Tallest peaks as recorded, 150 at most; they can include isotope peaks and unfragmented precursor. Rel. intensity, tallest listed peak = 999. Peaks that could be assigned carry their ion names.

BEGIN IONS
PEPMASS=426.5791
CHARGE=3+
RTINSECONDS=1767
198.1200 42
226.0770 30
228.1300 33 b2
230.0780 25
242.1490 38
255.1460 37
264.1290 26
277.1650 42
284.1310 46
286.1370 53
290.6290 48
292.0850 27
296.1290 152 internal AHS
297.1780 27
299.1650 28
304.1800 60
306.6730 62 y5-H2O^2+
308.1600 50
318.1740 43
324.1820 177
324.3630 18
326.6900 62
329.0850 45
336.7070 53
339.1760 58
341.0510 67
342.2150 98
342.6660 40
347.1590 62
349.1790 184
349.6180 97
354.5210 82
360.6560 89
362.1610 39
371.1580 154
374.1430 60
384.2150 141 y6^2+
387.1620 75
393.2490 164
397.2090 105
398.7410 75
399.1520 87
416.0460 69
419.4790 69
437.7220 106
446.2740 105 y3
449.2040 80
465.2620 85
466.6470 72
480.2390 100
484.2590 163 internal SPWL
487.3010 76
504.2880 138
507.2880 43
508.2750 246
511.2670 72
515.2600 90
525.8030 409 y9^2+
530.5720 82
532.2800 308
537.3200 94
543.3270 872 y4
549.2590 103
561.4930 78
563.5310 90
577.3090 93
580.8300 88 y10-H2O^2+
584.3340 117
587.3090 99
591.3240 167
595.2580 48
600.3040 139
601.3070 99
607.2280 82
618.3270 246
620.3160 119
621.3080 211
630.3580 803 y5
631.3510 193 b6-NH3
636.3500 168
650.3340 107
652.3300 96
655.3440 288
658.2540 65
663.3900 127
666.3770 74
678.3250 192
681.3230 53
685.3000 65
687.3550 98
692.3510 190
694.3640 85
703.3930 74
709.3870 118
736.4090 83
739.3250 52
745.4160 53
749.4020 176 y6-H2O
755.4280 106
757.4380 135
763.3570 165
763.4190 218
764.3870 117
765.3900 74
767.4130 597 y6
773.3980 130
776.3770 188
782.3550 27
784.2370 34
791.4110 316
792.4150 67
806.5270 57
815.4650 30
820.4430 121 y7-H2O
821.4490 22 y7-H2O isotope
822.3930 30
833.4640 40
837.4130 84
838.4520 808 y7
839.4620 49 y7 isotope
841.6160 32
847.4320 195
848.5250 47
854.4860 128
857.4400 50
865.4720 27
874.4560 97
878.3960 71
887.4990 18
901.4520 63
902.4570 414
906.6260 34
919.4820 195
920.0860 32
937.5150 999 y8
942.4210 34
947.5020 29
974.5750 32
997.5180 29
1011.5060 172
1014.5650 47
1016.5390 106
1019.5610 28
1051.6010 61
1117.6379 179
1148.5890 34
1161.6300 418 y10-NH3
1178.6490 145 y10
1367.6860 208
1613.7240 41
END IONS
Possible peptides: {"VQLVAHSPWLK": "firm, 99%"}
Mods: none
Elemental formula: C61H96N16O14
Error: -10.7 ppm
Share of listed intensity explained: 34%
Backbone bonds with an ion: 8 of 10
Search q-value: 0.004
Order not fixed by the main ion series: W9-K11

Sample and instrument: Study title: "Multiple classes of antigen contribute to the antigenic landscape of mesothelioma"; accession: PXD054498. Source species: Homo sapiens. Data were acquired on peptides that had not been treated with a protease. Instrument = Bruker Daltonics timsTOF series.